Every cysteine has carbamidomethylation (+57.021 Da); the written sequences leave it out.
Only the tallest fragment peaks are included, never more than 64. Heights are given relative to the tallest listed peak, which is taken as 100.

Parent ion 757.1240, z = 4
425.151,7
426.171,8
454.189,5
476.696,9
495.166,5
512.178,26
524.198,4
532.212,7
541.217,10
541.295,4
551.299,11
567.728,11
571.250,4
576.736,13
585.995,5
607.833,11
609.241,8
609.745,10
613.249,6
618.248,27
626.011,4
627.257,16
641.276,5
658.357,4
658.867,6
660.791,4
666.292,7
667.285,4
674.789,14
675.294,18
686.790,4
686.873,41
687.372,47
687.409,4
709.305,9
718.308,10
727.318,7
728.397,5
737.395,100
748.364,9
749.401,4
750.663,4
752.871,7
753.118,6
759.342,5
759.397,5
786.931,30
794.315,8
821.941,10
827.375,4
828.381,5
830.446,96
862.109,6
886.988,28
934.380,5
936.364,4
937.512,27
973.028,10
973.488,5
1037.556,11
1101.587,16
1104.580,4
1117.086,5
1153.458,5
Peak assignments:
m/z 425.151: b3
m/z 512.178: b4
m/z 551.299: y10²⁺
m/z 607.833: y11²⁺
m/z 609.241: b5
m/z 658.357: y12²⁺
m/z 686.873: y13²⁺
m/z 687.372: y13²⁺ M+1
m/z 728.397: y14-H2O²⁺
m/z 737.395: y14²⁺
m/z 752.871: p-NH3⁴⁺
m/z 753.118: p-NH3⁴⁺ M+1
m/z 786.931: y15²⁺
m/z 794.315: b7
m/z 821.941: y16-NH3²⁺
m/z 830.446: y16²⁺
m/z 886.988: y17²⁺
m/z 934.380: b9-H2O
m/z 937.512: y18²⁺
m/z 973.028: y19²⁺
m/z 1037.556: y20²⁺
m/z 1101.587: y10
Leading candidate: YNM(ox)SPGQGTEATISVTGTLPNGDKVTDKK
Confidence: 0.99
Modified residues: oxidation on M3
Elemental formula: C127H209N35O48S
Calculated mass: 3024.4710 Da
Matched intensity: 63%
Backbone bonds with an ion: 15 of 28
Precursor neutral mass: 3024.467 Da

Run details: The sample material stems from Flavobacterium sp. F52. The sample: strain: DSM2064 (UW101); material: whole cells; medium: minimal A medium with glucose. The protease used was trypsin. Tandem mass spectra were obtained on Orbitrap Fusion.